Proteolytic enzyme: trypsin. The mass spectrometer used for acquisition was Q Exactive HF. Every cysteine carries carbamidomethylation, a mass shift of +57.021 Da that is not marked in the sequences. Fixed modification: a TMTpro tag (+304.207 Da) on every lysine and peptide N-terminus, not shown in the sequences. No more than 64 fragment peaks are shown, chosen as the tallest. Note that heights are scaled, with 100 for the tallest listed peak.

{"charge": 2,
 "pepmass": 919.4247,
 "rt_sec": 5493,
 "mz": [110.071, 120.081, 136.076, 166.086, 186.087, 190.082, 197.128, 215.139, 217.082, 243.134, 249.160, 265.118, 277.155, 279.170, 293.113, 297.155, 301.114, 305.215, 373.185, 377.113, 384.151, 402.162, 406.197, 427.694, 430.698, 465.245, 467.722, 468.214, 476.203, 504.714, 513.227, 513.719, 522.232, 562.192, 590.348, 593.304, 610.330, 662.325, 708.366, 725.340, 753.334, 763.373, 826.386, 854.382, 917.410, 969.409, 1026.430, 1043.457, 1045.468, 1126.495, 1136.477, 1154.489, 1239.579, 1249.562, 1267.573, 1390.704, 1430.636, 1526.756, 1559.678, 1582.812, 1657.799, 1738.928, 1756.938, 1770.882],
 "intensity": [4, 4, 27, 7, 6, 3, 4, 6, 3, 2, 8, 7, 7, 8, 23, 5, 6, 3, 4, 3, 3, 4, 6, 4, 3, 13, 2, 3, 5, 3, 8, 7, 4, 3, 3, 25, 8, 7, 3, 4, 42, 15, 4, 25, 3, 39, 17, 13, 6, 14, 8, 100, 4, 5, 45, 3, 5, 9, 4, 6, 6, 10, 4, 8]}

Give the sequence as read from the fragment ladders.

The neutral mass is 1836.835 Da for the 2+ precursor at m/z 919.4247.

b ions: N-terminus first, starting mass one proton (1.007):
b1 465.245: +464.238 = C(+57.02) with the terminal +304.21
b2 593.304: +128.059 = Q
b3 753.334: +160.030 = C(+57.02)
b4 854.382: +101.048 = T
b5 969.409: +115.027 = D
b6 1026.430: +57.021 = G
b7 1154.489: +128.059 = Q
b8 1267.573: +113.084 = L/I
b9 1430.636: +163.063 = Y
b10 1559.678: +129.042 = E
The last b ion falls 260.15 short of MH+ minus water, which corresponds to possibly F + L/I (order not shown)

These singly charged ions give only part of the sequence: CQCTDGQLYE[gap 260.15]. Any L could be I.

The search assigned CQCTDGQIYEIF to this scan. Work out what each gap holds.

The gap of 260.15 is IF, calculated 260.152.
The whole peptide comes to 1836.835 Da, against 1836.835 measured.

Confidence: 0.99
Assigned peaks: {"1154.489": "b7", "1267.573": "b8", "753.334": "b3", "969.409": "b5", "136.076": "Y immonium", "593.304": "b2", "854.382": "b4", "293.113": "int. YE", "1026.430": "b6", "1126.495": "a7", "465.245": "b1", "279.170": "y2", "1136.477": "b7-H2O", "249.160": "int. IY-CO", "265.118": "int. YE-CO", "166.086": "y1", "277.155": "int. IY", "186.087": "int. GQ", "215.139": "int. EI-CO", "406.197": "int. IYE", "301.114": "int. DGQ", "1249.562": "b8-H2O", "1430.636": "b9", "120.081": "F immonium", "1239.579": "a8", "1559.678": "b10", "725.340": "a3", "402.162": "int. TDGQ", "826.386": "a4", "217.082": "int. TD", "377.113": "int. CTD", "305.215": "whole tag", "243.134": "int. EI"}